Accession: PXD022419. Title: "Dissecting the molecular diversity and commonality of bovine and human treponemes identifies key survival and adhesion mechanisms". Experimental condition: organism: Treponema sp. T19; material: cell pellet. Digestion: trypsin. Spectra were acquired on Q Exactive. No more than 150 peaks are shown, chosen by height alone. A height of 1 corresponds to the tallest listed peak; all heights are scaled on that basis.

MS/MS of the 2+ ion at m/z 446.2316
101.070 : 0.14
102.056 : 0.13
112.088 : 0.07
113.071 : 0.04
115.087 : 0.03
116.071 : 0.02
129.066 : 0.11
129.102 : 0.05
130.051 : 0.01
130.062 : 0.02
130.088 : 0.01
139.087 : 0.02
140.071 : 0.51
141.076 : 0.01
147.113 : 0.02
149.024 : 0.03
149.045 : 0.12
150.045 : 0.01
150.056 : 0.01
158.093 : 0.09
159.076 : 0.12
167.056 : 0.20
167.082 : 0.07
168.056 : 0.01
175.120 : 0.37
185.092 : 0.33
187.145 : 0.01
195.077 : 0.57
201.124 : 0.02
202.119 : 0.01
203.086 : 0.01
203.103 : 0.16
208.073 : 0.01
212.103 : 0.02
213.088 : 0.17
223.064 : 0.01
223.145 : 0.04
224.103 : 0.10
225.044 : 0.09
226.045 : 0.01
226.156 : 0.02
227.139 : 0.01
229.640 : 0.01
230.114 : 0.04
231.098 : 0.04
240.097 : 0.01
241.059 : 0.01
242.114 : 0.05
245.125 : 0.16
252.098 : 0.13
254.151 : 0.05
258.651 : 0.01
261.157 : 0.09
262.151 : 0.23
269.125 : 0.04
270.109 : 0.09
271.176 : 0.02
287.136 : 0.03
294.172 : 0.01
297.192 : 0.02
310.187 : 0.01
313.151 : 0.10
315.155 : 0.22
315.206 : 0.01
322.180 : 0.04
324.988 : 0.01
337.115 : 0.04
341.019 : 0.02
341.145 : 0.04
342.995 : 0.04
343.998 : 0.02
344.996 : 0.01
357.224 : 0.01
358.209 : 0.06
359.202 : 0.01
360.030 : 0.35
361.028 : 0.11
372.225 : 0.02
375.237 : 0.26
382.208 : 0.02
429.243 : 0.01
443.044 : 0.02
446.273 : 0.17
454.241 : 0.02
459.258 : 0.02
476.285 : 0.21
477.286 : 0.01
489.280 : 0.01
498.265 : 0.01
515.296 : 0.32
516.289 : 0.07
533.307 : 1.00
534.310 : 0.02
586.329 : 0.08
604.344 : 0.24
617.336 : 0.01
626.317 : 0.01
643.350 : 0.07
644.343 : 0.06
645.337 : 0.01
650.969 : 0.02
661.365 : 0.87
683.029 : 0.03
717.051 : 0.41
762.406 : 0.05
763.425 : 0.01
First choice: ETGAGTLSR 99%
Calculated monoisotopic mass: 890.4458 Da; Error: +3.2 ppm; Bonds covered: 7 of 8; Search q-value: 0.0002; Precursor neutral mass: 890.449 Da; Stretches of unproven order: E1-T2
Ions assigned: 175.12 y1 +R, 262.15 y2 +S, 375.24 y3 +L, 476.29 y4 +T, 533.31 y5 +G, 604.34 y6 +A, 661.37 y7 +G, 231.10 b2 +ET, 158.09 y1-NH3, 245.13 y2-NH3, 357.22 y3-H2O, 358.21 y3-NH3, 459.26 y4-NH3, 229.64 y4-H2O^2, 515.30 y5-H2O, 586.33 y6-H2O, 643.35 y7-H2O, 644.34 y7-NH3, 322.18 y7-H2O^2, 213.09 b2-H2O, 270.11 b3-H2O, 341.15 b4-H2O, 102.06 a1, 203.10 a2, 101.07 int GA-CO, 129.07 int GA, 159.08 int TG, 201.12 int LS, 212.10 int TGA-H2O, 230.11 int TGA, 287.14 int TGAG, 112.09 immonium R-NH3, 477.29 y4 iso1, 534.31 y5 iso1